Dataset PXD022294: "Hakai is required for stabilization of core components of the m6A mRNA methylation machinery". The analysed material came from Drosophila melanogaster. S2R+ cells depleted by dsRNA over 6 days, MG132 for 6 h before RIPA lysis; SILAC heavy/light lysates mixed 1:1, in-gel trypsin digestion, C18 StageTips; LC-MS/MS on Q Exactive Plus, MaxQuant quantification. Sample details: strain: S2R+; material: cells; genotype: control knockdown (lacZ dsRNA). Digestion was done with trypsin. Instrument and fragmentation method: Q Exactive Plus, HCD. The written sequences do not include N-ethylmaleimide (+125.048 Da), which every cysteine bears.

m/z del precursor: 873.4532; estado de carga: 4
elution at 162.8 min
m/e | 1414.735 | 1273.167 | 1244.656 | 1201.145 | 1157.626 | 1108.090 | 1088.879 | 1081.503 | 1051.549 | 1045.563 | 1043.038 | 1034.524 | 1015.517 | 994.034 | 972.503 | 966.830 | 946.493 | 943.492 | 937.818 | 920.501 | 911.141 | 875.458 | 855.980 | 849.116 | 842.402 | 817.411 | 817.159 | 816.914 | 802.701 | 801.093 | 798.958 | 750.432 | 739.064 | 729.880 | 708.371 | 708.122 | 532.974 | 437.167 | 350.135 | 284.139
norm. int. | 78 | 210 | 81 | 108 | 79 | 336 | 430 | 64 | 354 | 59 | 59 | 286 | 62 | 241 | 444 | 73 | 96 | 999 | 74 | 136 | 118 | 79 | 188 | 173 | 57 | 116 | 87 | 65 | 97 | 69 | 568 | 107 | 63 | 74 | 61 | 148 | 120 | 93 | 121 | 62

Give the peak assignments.
- 750.432: y14(2+)
- 798.958: y15(2+)
- 532.974: y15(3+)
- 855.980: y16(2+)
- 920.501: y17(2+)
- 994.034: y18(2+)
- 1051.549: y19(2+)
- 1108.090: y20(2+)
- 739.064: y20(3+)
- 1157.626: y21(2+)
- 1201.145: y22(2+)
- 801.093: y22(3+)
- 1244.656: y23(2+)
- 1273.167: y24(2+)
- 849.116: y24(3+)
- 911.141: y25(3+)
- 1414.735: y26(2+)
- 943.492: y26(3+)
- 972.503: y27(3+)
- 1015.517: y28(3+)
- 1034.524: y29(3+)
- 1088.879: y30(3+)
- 816.914: y30(4+)
- 1043.038: y19-NH3(2+)
- 284.139: int(PW)
- 350.135: int(YGE)
- 437.167: int(YGES)
- 817.159: y30(4+)+i
- 817.411: y30(4+)+2i

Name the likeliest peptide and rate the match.
LLYGESPWGSSVIDFENPPNKPRPSGHVIAAR (confidence 99%)